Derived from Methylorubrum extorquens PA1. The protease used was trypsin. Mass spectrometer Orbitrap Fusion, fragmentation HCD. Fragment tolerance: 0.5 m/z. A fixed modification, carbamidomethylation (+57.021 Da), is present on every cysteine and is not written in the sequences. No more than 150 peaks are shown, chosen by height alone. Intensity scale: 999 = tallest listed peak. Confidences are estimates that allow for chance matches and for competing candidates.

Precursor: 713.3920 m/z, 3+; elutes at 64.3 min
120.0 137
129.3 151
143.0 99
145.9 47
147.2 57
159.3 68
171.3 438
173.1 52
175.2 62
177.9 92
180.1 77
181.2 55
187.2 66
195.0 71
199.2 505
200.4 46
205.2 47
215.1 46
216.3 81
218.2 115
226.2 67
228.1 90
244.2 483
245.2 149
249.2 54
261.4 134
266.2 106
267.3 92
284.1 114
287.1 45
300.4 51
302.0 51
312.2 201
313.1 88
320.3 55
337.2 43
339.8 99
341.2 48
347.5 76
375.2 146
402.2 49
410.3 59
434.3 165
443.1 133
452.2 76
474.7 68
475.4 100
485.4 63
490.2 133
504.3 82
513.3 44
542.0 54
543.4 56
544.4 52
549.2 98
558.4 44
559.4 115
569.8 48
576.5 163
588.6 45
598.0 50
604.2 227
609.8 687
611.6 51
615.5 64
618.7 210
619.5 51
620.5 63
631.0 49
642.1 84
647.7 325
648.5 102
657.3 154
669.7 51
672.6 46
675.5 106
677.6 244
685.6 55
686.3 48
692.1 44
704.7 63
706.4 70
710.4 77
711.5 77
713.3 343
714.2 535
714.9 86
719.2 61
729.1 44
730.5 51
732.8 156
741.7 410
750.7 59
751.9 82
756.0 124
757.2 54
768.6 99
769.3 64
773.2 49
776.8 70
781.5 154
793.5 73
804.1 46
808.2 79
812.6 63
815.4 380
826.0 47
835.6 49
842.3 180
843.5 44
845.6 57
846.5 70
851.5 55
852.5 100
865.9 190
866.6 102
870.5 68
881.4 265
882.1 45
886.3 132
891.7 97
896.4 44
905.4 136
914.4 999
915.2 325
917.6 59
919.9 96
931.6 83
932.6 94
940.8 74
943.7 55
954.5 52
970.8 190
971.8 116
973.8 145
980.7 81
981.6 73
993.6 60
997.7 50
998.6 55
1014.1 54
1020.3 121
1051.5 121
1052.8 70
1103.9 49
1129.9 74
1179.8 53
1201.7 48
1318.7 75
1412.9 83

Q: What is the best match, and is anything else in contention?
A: VVLPTFEGGGTHVNVSGAVVAK [0.99]

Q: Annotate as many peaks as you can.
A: 120.0 is imm. F, 147.2 is y1+, 171.3 is a2+, 199.2 is b2+, 218.2 is y2+, 244.2 is y5++, 284.1 is a3+, 312.2 is b3+, 609.8 is y19+++, 647.7 is b13++ or y20+++, 657.3 is b6+, 730.5 is y8+, 741.7 is y16++, 815.4 is y17++, 865.9 is y18++, 914.4 is y19++, 970.8 is y20++, 1020.3 is y21++

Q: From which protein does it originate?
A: Iron ABC transporter substrate-binding protein (BK022_05470, A0A1S1PBS0), residues 243 to 264 (other genes whose proteins hold it: 1).

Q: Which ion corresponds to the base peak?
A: The peak at m/z 914.4 belongs to y19++, i.e. the last 19 residues (PTFEGGGTHVNVSGAVVAK), charge 2+.

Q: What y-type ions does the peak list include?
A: y1, y2, y5, y8, y16, y17, y18, y19, y20 and y21.

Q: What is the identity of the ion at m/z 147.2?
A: Peak m/z 147.2 -> y1+: the last residue (K), charge 1+.